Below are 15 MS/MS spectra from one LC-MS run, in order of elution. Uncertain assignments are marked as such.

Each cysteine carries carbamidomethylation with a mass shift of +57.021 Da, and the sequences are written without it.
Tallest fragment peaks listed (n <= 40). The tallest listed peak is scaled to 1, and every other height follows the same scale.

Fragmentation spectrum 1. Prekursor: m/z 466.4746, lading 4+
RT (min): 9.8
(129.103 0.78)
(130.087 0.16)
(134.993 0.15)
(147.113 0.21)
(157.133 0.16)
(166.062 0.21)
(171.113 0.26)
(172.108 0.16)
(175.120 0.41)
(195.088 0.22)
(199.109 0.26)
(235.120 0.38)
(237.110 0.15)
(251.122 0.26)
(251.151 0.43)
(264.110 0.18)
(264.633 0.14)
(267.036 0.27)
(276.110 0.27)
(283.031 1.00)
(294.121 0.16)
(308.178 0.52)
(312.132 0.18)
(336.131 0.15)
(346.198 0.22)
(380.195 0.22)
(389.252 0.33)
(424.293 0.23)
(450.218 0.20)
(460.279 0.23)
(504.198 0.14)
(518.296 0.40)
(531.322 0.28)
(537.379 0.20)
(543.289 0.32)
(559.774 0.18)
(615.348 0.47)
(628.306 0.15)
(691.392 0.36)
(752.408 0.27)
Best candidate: SSHPTPHGHGDHPETIR via the M+1 peak (secure)
Observed mass: 1861.869 Da (M+1 peak)
Labelled peaks:
- y1, 175.120
- b3-H2O, 294.121
- y5^2+, 308.178
- b3, 312.132
- y3, 389.252
- y4, 518.296
- y10^2+, 559.774
- y5, 615.348
- y11^2+, 628.306
- y6, 752.408

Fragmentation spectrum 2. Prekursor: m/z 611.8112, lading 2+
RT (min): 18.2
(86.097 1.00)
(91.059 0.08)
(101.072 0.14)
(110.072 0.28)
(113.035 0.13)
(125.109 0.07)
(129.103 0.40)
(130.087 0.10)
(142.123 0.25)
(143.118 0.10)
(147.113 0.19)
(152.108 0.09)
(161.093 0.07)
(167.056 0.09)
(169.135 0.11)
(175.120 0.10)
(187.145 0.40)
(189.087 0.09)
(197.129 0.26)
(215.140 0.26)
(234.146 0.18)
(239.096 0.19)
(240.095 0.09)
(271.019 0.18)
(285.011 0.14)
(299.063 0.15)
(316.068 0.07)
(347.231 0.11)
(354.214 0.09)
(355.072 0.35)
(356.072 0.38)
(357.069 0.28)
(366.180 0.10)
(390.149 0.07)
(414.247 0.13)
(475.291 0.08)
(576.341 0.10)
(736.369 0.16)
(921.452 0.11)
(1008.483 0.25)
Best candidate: LTSGQCTQLSK (secure)
Protein: Small soluble cyt c (naxL, Q1Q7P4)
Residues: 51-61
Observed mass: 1221.608 Da
Labelled peaks:
- immonium L/I, 86.097
- immonium Q, 101.072
- y1-H2O, 129.103
- y1-NH3, 130.087
- y1, 147.113
- int(TS-CO), 161.093
- a2, 187.145
- int(TS), 189.087
- b2-H2O, 197.129
- b2, 215.140
- y2, 234.146
- y3, 347.231
- int(QCT), 390.149
- y4, 475.291
- y5, 576.341
- y6, 736.369
- y8, 921.452
- y9, 1008.483

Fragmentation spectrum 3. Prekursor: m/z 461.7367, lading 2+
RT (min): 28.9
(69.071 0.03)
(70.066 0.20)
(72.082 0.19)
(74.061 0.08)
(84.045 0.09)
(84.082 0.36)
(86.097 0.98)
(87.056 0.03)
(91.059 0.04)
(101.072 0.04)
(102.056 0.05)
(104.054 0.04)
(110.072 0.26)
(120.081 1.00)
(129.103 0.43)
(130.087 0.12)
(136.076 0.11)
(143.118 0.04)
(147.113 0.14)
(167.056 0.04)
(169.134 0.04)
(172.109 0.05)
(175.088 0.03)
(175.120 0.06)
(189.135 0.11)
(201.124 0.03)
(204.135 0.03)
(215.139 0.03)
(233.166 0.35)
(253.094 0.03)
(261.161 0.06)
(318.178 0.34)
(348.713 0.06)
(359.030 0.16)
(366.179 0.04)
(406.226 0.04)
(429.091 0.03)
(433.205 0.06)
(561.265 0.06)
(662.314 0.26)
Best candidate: FLTQDER(me) (favoured) or FLTQDE(me)R (outside chance)
Observed mass: 921.459 Da
Labelled peaks, assuming the first:
- immonium T, 74.061
- immonium E-H2O, 84.045
- immonium L/I, 86.097
- immonium Q, 101.072
- immonium E, 102.056
- immonium F, 120.081
- y1-NH3, 172.109
- y1, 189.135
- int(LT), 215.139
- a2, 233.166
- b2, 261.161
- y2, 318.178
- y3, 433.205
- y4, 561.265
- y5, 662.314

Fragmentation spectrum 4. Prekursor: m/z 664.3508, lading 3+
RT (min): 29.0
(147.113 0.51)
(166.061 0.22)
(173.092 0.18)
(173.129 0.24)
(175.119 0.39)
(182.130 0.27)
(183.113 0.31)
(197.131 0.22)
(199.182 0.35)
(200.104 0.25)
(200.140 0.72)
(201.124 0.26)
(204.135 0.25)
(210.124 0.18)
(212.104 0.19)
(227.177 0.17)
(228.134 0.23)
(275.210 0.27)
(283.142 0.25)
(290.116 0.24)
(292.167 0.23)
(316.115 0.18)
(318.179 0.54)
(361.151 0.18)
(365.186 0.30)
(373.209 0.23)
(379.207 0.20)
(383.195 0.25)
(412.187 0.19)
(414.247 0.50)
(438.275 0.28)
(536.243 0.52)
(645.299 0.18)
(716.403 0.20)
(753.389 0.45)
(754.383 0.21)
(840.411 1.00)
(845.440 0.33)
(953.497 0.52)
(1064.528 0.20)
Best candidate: QVAKPNAEAQLSGEEYKK via the M+1 peak (probable)
Protein: Strongly similar to cd1 nitrite reductase NirS (nirS, Q1Q4F5)
Observed mass: 1990.031 Da (M+1 peak)
Labelled peaks:
- y1, 147.113
- a2, 200.140
- b2-H2O, 210.124
- b2, 228.134
- y2, 275.210
- int(PNA), 283.142
- int(GEE), 316.115
- y7-NH3^2+, 412.187
- y3, 438.275
- y6, 753.389
- y7, 840.411
- y8, 953.497
- y9-NH3, 1064.528

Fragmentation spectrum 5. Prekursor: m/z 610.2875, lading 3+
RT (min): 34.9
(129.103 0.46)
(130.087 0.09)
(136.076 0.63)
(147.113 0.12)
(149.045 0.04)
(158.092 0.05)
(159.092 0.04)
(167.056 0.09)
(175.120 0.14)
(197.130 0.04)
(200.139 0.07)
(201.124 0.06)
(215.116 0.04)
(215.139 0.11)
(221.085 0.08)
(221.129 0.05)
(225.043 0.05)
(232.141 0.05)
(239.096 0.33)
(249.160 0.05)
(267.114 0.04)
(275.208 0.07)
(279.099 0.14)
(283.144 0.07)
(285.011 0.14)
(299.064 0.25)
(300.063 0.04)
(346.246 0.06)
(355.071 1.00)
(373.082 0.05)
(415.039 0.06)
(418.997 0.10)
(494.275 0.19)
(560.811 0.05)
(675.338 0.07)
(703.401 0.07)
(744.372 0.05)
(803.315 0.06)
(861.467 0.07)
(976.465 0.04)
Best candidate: M(ox)QHEFNYDDATLAKK via the M+2 peak (favoured) or MQH(ox)EFNYDDATLAKK via the M+2 peak (outside chance)
Protein: Formate--tetrahydrofolate ligase (ftsH, Q1PUK7)
Residues: 157-171
Observed mass: 1827.841 Da (M+2 peak)
Labelled peaks, assuming the first:
- y1-H2O, 129.103
- y1-NH3, 130.087
- immonium Y, 136.076
- y1, 147.113
- y2, 275.208
- y3, 346.246
- b6, 803.315
- y8, 861.467

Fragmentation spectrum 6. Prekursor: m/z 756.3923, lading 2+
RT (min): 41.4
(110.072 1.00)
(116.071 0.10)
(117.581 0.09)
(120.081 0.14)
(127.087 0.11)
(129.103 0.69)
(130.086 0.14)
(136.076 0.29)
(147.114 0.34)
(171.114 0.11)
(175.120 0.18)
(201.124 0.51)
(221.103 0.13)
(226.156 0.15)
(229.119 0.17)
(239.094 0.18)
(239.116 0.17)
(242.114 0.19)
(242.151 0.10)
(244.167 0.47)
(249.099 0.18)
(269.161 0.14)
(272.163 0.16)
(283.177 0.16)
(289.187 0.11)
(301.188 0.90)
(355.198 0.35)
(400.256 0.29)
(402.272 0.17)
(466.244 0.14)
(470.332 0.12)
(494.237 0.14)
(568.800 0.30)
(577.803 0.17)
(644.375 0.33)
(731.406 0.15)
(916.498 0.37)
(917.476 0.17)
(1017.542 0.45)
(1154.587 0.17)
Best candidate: DLQHTGQSPFVGPK via the M+1 peak (secure)
Protein: Cell surface protein (yxaL_3, A0A2C9CHV5)
Residues: 41-54
Observed mass: 1510.770 Da (M+1 peak)
Labelled peaks:
- immonium H, 110.072
- immonium F, 120.081
- y1-H2O, 129.103
- y1-NH3, 130.086
- y1, 147.114
- a2, 201.124
- int(HT-H2O), 221.103
- y2-H2O, 226.156
- b2, 229.119
- int(HT), 239.116
- int(LQ), 242.151
- y2, 244.167
- y3-H2O, 283.177
- y3, 301.188
- y4, 400.256
- a4, 466.244
- b4, 494.237
- y11-H2O^2+, 568.800
- y11^2+, 577.803
- y6, 644.375
- y7, 731.406
- y9, 916.498
- y10, 1017.542
- y11, 1154.587

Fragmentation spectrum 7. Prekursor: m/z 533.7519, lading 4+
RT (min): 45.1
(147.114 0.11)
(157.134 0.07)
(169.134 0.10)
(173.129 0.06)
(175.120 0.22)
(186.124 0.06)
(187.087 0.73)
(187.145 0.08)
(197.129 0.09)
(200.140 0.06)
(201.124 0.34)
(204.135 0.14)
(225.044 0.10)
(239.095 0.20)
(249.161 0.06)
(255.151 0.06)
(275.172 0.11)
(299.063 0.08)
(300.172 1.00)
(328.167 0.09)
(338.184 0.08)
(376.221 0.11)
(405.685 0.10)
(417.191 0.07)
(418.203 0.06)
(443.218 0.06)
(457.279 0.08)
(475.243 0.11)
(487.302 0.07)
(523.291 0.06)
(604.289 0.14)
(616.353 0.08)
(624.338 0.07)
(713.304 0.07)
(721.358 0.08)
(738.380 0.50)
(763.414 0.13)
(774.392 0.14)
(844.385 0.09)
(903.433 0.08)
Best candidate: DLNRESEQQGAEGLEHYR via the M+1 peak (favoured)
Observed mass: 2130.978 Da (M+1 peak)
Labelled peaks:
- y1, 175.120
- a2, 201.124
- y2, 338.184
- y7-H2O^2+, 443.218
- y3, 475.243
- y4, 604.289
- y6, 774.392
- b7, 844.385
- y7, 903.433

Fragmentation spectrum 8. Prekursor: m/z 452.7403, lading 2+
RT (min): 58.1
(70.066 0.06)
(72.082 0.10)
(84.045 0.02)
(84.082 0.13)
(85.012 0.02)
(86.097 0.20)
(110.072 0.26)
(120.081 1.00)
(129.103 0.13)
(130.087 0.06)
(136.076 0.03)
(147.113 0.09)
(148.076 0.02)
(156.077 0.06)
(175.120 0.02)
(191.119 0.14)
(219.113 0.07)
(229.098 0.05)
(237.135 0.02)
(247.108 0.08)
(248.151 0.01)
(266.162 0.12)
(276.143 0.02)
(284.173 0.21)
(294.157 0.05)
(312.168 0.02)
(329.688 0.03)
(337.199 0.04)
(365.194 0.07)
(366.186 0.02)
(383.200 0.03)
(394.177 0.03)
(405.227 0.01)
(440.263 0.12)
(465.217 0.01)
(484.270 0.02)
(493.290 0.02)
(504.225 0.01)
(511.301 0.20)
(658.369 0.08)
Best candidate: (fo)-FAFAGVHK (probable)
Protein: Hydrazine synthase subunit alpha (kuste2861, Q1Q0T2)
Residues: 118-125
Observed mass: 903.466 Da
Labelled peaks:
- immonium V, 72.082
- immonium K-NH3, 84.082
- immonium H, 110.072
- immonium F, 120.081
- y1-H2O, 129.103
- y1-NH3, 130.087
- y1, 147.113
- a1, 148.076
- a2, 219.113
- b2-H2O, 229.098
- int(VH), 237.135
- b2, 247.108
- y2-H2O, 266.162
- y2, 284.173
- int(GVH), 294.157
- y6^2+, 329.688
- int(AGVH), 365.194
- a3, 366.186
- b3, 394.177
- y4, 440.263
- b4, 465.217
- b5-H2O, 504.225
- y5, 511.301
- y6, 658.369

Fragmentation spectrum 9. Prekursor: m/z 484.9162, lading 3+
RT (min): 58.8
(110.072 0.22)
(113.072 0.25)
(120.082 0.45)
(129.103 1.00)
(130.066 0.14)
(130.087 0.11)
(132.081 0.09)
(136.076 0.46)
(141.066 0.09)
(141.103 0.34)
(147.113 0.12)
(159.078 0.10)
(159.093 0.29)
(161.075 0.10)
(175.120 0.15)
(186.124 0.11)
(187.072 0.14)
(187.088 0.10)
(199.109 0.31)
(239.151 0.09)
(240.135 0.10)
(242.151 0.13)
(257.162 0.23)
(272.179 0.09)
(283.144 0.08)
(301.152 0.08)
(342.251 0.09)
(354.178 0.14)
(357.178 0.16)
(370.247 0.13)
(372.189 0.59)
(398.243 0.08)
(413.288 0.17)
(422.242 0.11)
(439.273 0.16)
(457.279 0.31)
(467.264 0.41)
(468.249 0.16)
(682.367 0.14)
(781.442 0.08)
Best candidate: LWADADVNE(me)HLR (outside chance) or LWADADVNEHLR(me) (outside chance)
Observed mass: 1451.727 Da
Labelled peaks, assuming the first:
- immonium H, 110.072
- immonium W, 159.093
- y1, 175.120
- a2, 272.179
- y5, 682.367
- y6, 781.442

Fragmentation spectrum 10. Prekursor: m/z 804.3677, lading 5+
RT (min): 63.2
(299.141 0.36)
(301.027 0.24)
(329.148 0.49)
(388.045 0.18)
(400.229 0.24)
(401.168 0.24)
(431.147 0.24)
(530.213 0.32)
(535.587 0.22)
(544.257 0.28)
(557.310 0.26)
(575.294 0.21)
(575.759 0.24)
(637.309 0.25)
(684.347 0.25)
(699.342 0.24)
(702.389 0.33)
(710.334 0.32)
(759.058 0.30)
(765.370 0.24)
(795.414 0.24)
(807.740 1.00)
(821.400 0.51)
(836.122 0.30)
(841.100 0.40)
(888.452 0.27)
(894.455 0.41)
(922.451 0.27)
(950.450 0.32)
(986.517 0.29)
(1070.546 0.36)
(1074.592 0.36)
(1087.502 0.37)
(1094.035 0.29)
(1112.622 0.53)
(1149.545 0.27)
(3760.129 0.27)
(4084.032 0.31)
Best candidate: VGDEECTTGNN(deam)GTCVFELRPGTYAISVHEHGGQSAHK via the M+2 peak (uncertain) or VGDEECTTGN(deam)NGTCVFELRPGTYAISVHEHGGQSAHK via the M+2 peak (outside chance)
Observed mass: 4016.802 Da (M+2 peak)
Labelled peaks, assuming the first:
- b4, 401.168
- b5, 530.213
- y10^2+, 544.257
- y12^2+, 637.309
- y7, 684.347
- y22^3+, 807.740
- y8, 821.400
- y9, 950.450
- y10, 1087.502

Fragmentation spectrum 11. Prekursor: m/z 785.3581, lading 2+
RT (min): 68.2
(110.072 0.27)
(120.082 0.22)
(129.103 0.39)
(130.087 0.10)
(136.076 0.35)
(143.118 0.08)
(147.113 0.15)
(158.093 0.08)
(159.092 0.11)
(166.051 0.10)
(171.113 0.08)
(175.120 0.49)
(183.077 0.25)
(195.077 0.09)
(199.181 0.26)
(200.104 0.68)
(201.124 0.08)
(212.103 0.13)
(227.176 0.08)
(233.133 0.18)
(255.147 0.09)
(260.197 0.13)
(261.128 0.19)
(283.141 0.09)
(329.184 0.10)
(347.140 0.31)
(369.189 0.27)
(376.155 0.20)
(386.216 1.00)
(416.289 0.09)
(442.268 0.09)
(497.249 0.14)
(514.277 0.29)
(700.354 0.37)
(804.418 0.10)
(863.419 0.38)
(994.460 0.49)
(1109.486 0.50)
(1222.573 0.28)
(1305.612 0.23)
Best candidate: AQM(ox)LDMYWQPNR via the M+1 peak (secure)
Protein: Putative hydroxylamine oxidoreductase hao (hao_2, A0A2C9CG41)
Residues: 75-86
Observed mass: 1568.702 Da (M+1 peak)
Labelled peaks:
- immonium Y, 136.076
- y1-NH3, 158.093
- immonium W, 159.092
- y1, 175.120
- b2-NH3, 183.077
- b2, 200.104
- int(PN), 212.103
- int(M(ox)L-CO), 233.133
- int(M(ox)L), 261.128
- b3-CH4SO, 283.141
- b3, 347.140
- y3-NH3, 369.189
- int(M(ox)LD), 376.155
- y3, 386.216
- y4-NH3, 497.249
- y4, 514.277
- y5, 700.354
- y6, 863.419
- y7, 994.460
- y8, 1109.486
- y9, 1222.573
- y10-CH4SO, 1305.612

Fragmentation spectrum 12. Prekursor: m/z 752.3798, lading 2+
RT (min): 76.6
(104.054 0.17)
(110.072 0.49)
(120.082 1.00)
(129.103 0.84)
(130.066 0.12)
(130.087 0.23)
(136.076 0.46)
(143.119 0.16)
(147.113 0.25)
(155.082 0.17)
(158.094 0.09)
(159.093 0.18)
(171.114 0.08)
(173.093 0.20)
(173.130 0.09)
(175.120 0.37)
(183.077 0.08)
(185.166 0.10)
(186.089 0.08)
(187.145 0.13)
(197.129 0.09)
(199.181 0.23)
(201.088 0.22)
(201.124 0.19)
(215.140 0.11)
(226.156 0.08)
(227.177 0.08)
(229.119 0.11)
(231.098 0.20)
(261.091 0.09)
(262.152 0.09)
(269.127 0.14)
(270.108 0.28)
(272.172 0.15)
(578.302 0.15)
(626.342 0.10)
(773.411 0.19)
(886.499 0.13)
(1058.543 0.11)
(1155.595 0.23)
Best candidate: EAFPGDIFNLHSR via the M+1 peak (probable) or EAFPGDIFNIHSR via the M+1 peak (outside chance)
Observed mass: 1502.745 Da (M+1 peak)
Labelled peaks, assuming the first:
- immonium H, 110.072
- immonium F, 120.082
- int(PG), 155.082
- y1-NH3, 158.094
- a2, 173.093
- y1, 175.120
- b2-H2O, 183.077
- b2, 201.088
- int(DI-CO), 201.124
- int(DI), 229.119
- y2, 262.152
- int(PGD), 270.108
- y10^2+, 578.302
- y5, 626.342
- y6, 773.411
- y7, 886.499
- y9, 1058.543
- y10, 1155.595

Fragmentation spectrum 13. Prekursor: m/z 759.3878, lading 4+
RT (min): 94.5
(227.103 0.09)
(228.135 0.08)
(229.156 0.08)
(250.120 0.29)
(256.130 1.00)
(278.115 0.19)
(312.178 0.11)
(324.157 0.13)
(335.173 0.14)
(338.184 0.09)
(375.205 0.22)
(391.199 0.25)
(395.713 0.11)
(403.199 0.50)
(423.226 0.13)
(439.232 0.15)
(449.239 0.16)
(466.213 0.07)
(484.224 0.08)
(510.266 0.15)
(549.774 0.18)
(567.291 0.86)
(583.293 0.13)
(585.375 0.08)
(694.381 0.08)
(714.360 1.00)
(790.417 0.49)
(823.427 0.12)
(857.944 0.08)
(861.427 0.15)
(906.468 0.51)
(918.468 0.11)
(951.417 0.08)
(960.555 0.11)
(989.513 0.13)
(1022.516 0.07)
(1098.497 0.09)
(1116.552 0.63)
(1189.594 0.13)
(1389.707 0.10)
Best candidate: NYLFTPGPTMVPPEVSLAEAQPMIHHR via the M+2 peak (probable)
Protein: Serine-pyruvate aminotransferase (aspAT, Q1PXR8)
Residues: 4-30
Observed mass: 3033.522 Da (M+2 peak)
Labelled peaks:
- a2, 250.120
- int(TPG), 256.130
- b2, 278.115
- y2, 312.178
- int(PPE), 324.157
- b3, 391.199
- y6^2+, 395.713
- int(FTPG), 403.199
- int(VPPE), 423.226
- y3, 449.239
- int(PGPTM), 484.224
- int(PGPTMV), 583.293
- y6, 790.417
- y15^2+, 857.944
- y16^2+, 906.468
- y7, 918.468
- y8, 989.513
- y10, 1189.594
- y12, 1389.707

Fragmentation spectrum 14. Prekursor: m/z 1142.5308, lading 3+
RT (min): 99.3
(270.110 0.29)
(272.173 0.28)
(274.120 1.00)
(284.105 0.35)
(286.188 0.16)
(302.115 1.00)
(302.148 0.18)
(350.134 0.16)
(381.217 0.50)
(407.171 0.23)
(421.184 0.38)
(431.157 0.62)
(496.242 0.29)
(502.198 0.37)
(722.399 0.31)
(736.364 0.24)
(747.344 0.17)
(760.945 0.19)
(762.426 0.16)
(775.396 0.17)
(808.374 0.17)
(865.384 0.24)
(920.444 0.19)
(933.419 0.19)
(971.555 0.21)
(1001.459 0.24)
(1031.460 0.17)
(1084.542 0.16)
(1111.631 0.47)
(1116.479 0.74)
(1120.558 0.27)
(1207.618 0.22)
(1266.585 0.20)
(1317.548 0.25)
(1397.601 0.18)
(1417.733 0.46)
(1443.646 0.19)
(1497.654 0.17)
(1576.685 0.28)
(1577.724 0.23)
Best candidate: NEFFAYHENYQEYEAAPLSASEASVCGLVK via the M+2 peak (uncertain)
Observed mass: 3424.571 Da (M+2 peak)
Labelled peaks:
- y15-NH3^2+, 736.364
- y7, 762.426
- y11, 1120.558
- y12, 1207.618
- y14, 1417.733
- y26^2+, 1443.646

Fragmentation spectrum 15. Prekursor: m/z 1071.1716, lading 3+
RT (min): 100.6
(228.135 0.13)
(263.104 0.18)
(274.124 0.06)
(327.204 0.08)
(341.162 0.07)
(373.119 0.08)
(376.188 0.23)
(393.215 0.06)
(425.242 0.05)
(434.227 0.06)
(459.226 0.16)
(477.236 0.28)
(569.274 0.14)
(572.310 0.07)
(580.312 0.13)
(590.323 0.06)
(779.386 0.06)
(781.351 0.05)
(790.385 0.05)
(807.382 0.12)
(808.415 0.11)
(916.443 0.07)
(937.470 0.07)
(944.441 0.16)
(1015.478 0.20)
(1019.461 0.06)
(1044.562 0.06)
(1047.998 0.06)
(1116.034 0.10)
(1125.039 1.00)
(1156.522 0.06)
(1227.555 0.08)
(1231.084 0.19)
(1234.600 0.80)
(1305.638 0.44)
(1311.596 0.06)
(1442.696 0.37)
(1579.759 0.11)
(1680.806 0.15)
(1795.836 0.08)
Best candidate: TIFDLCPDPGWLDTHHAPAEEVEYIER via the M+1 peak (secure)
Observed mass: 3210.493 Da (M+1 peak)
Labelled peaks:
- int(FD), 263.104
- int(LC), 274.124
- int(PGW), 341.162
- int(CPD), 373.119
- int(IFD), 376.188
- b4-H2O, 459.226
- b4, 477.236
- y9^2+, 569.274
- b5-H2O, 572.310
- y4, 580.312
- b5, 590.323
- y13^2+, 790.385
- y7, 937.470
- b16-H2O^2+, 944.441
- y17^2+, 1047.998
- y19-H2O^2+, 1116.034
- y19^2+, 1125.039
- y21^2+, 1231.084
- y10, 1234.600
- y11, 1305.638
- y12, 1442.696
- y13, 1579.759
- y14, 1680.806
- y15, 1795.836

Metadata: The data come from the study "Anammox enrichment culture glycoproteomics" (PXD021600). The study's record names Candidatus Kuenenia stuttgartensis and Candidatus Brocadia sapporoensis. Sample details: material: enrichment culture biomass. Cleaved with trypsin. Spectra were recorded on Q Exactive using HCD fragmentation.